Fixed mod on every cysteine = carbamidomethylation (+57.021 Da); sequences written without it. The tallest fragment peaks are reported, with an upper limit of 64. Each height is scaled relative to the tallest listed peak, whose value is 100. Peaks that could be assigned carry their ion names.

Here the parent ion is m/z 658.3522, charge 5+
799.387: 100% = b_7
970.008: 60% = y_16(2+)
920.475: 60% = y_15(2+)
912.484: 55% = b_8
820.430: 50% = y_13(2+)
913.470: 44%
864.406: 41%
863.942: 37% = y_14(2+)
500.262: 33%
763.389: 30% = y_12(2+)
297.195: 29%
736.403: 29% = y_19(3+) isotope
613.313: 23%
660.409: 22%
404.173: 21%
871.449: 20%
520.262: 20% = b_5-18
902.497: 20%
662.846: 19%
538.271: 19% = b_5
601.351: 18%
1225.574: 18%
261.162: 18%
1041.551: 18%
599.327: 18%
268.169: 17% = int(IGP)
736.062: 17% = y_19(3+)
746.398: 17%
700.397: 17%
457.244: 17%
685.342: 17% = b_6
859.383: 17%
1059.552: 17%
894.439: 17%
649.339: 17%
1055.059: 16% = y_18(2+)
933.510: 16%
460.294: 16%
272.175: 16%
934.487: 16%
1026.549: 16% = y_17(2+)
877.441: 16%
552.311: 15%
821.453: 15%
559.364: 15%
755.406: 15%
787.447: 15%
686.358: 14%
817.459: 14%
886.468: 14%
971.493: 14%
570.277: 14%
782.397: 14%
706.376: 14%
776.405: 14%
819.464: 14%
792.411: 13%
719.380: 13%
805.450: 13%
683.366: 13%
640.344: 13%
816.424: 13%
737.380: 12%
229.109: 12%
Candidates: {"HIDATFNIIGPGIVLSNPDRPCHQIDLFK": "90%"}
Theoretical neutral mass: 3286.6921 Da | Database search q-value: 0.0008 | From protein: Glycine amidinotransferase, mitochondrial (GATM, P50440) | Residues: 303-331 | Protein's organism: Homo sapiens | Precursor neutral mass: 3286.725 Da | Termini: one end was not made by the enzyme | Order not shown by the fragments: H1-T5, I9-G10, P18-K29

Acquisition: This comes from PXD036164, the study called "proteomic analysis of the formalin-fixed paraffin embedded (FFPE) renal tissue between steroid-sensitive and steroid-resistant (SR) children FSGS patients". The sample analysed here came from Homo sapiens. Sample conditions: material: kidney biopsy, formalin-fixed paraffin-embedded; clinical group: focal segmental glomerulosclerosis (children). Peptides were produced with trypsin as the protease. Acquisition: HCD on Q Exactive HF.